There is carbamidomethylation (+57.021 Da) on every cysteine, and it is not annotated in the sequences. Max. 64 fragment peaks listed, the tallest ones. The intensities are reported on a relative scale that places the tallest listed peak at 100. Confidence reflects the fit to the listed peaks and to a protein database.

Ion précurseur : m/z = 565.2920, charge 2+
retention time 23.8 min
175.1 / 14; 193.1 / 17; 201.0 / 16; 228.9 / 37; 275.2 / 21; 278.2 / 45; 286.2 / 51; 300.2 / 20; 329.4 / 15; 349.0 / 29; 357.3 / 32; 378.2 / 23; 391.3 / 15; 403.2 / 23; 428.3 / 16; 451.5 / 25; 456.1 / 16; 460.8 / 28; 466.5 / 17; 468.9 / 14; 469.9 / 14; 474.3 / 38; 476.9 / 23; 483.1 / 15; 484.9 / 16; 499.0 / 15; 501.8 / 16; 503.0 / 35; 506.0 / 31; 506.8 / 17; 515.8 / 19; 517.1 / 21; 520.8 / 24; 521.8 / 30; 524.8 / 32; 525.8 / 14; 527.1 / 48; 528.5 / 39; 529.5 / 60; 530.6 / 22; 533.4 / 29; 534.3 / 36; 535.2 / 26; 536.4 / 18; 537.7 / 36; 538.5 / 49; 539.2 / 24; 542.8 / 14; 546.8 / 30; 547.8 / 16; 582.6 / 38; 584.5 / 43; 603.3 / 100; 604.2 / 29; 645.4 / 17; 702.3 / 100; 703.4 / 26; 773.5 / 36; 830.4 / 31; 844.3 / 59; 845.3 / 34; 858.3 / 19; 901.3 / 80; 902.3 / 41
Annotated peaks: no ion series assigned
ID: no peptide assigned

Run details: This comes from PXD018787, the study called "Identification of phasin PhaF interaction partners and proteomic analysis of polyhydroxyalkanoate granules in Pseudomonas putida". Source species: Pseudomonas putida KT2440. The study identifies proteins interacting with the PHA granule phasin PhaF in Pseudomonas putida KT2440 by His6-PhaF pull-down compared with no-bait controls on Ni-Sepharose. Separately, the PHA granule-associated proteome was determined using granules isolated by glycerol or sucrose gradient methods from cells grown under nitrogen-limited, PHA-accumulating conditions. The sample: strain: KT2440; material: PHA granules; medium: M63 nitrogen-limited minimal medium with 15 mM sodium octanoate; time: 24 hours; extract: glycerol gradient granule isolation. Proteins were cut into peptides with trypsin. The instrument in this experiment was LTQ Orbitrap Velos; ions were fragmented by CID. Fragment masses are of low resolution, good to about 0.5 m/z.